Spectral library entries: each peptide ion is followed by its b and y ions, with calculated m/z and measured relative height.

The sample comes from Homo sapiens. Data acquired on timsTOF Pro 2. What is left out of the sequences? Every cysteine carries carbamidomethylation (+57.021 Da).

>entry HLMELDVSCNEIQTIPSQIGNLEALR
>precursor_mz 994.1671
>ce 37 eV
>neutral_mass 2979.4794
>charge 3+
1197.659; 100 y11
599.333; 98 y11++
835.879; 53 b14++
892.421; 41 b15++
664.784; 40 b11++
721.326; 38 b12++
772.431; 32 y7
443.261; 27 y8++
1310.743; 27 y12
655.875; 26 y12++
488.283; 25 y4
885.515; 24 y8
601.367; 23 y5
1247.109; 23 b22++
838.413; 22 b7
1190.567; 21 b21++
785.355; 20 b13++
1347.149; 20 b24++
984.464; 19 b17++
739.344; 19 b6
511.233; 19 b4
706.399; 19 y13++
1328.561; 18 b11
826.970; 17 y15++
1121.578; 16 y20++
940.948; 16 b16++
1569.704; 16 b13
1105.035; 15 b19++
1403.691; 15 b25++
1072.044; 14 y19++
550.807; 14 y10++
925.445; 13 b8
251.150; 12 b2
1013.574; 12 y9
1670.751; 12 b14
359.240; 12 y3
600.263; 11 b10++
770.428; 11 y14++
507.291; 11 y9++
948.513; 10 y17++
463.226; 9 b8++
624.317; 9 b5
1085.475; 9 b9
1441.645; 9 b12
1411.790; 7 y13
715.410; 6 y6
382.191; 5 b3
1100.606; 5 y10
1199.518; 5 b10
288.203; 2 y2
END

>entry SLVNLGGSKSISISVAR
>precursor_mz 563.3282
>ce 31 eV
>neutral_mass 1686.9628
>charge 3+
581.333; 100 y12++
637.875; 67 y13++
432.257; 51 y4
572.322; 49 b12++
672.380; 47 b14++
832.489; 42 y8
745.457; 40 y7
527.319; 35 b5
632.373; 33 y6
744.431; 31 y15++
694.896; 30 y14++
1161.659; 25 y12
960.584; 22 y9
545.341; 18 y5
1047.616; 12 y10
END

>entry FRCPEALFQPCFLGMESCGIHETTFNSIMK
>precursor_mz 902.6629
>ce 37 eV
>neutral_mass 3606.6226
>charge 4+
1230.047; 100 y21++
971.429; 95 y17++
874.424; 91 b7
437.716; 82 b7++
1021.492; 82 b8
575.279; 81 b9++
304.177; 64 b2
381.174; 64 b6++
623.805; 61 b10++
1201.033; 59 b20++
840.428; 52 y7
761.340; 52 b6
511.250; 49 b8++
1181.520; 49 y20++
561.260; 45 b4
1027.971; 43 y18++
690.303; 42 b5
777.355; 40 b12++
592.312; 32 y5
1207.578; 32 y10
464.207; 31 b3
1035.965; 31 b17++
1149.551; 25 b9
877.398; 16 y15++
END

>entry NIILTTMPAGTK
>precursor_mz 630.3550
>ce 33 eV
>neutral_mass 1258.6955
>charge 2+
806.408; 100 y8
341.218; 71 b3
1032.576; 66 y10
473.272; 65 y5
705.360; 58 y7
919.492; 49 y9
604.312; 43 y6
376.219; 41 y4
228.134; 32 b2
787.438; 19 b7
END

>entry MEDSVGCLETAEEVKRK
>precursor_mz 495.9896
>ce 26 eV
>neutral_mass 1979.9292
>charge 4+
545.299; 100 y9++
659.420; 80 y5
601.841; 54 y10++
480.777; 47 y8++
431.309; 44 y3
859.500; 39 y7
430.253; 37 y7++
463.149; 37 b4
710.367; 34 y12++
960.547; 33 y8
779.270; 29 b7
261.090; 28 b2
892.354; 28 b8
619.239; 24 b6
530.377; 22 y4
788.462; 22 y6
394.735; 18 y6++
1089.590; 17 y9
376.117; 8 b3
562.218; 8 b5
1202.674; 6 y10
END

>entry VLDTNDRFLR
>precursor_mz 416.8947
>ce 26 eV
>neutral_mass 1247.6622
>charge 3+
461.249; 100 y7++
575.304; 89 y9++
410.725; 81 y6++
518.762; 67 y8++
435.271; 45 y3
353.703; 39 y5++
296.190; 34 y4++
288.203; 33 y2
591.373; 32 y4
921.490; 27 y7
END